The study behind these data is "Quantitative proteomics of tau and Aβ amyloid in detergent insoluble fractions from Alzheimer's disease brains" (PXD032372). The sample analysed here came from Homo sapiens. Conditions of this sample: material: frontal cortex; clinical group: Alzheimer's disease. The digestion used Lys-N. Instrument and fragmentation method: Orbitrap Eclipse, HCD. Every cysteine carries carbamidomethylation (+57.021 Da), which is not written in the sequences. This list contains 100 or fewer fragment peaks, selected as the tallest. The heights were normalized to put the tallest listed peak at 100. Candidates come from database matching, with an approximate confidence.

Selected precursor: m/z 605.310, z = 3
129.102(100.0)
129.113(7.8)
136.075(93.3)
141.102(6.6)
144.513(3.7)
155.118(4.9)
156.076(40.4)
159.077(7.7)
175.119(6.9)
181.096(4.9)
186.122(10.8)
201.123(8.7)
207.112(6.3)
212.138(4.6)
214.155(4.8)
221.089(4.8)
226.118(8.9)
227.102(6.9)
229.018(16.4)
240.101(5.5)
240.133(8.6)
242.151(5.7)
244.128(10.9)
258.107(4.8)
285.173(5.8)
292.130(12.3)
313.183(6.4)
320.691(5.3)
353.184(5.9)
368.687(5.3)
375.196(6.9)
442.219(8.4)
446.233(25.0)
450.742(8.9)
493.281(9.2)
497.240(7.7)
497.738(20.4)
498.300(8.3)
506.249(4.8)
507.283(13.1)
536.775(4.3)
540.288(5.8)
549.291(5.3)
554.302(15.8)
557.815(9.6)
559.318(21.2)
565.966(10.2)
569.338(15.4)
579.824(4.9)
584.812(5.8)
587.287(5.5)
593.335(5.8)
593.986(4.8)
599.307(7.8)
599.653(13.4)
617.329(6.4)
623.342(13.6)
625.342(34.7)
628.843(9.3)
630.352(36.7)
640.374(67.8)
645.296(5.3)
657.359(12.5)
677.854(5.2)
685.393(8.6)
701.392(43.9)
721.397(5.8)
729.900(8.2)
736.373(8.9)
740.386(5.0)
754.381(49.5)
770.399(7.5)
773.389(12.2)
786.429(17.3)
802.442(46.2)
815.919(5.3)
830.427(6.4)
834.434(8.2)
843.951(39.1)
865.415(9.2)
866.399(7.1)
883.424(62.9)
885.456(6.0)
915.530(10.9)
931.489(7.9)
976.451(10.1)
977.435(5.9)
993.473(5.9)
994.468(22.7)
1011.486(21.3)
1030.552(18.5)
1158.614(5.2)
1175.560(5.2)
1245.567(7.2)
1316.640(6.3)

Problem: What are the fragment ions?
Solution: y1 at 156.076, y4 at 554.302, y5 at 625.342, y6 at 754.381, y7 at 883.424, y7++ at 442.219, y8 at 1011.486, y8++ at 506.249, y10 at 1245.567, y11 at 1316.640, b4 at 498.300, b5 at 569.338, b5++ at 285.173, b6 at 640.374, b6++ at 320.691, b8 at 931.489, b13++ at 773.389, y6-H2O at 736.373, y6-H2O++ at 368.687, y7-H2O at 865.415, y7-NH3 at 866.399, y8-H2O at 993.473, y8-NH3 at 994.468, y8-H2O++ at 497.240, y8-NH3++ at 497.738, b2-NH3 at 240.133, b6-NH3 at 623.342, prec-H2O+++ at 599.307, internal-QL-CO at 214.155, internal-QL at 242.151, internal-QE at 258.107, internal-YQ at 292.130, immonium R at 129.113, immonium Y at 136.075

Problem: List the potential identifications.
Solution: KQQLAAYQEEAERLH - 99%
Apparently also in the isolation window: KDIDGKKDITAALAAER, charge 3, m/z 605.67; its peaks: y1 at 175.119, b2 at 244.128, y3 at 375.196, y4 at 446.233, y5 at 559.318, y6 at 630.352, y7 at 701.392, y8 at 802.442, y10 at 1030.552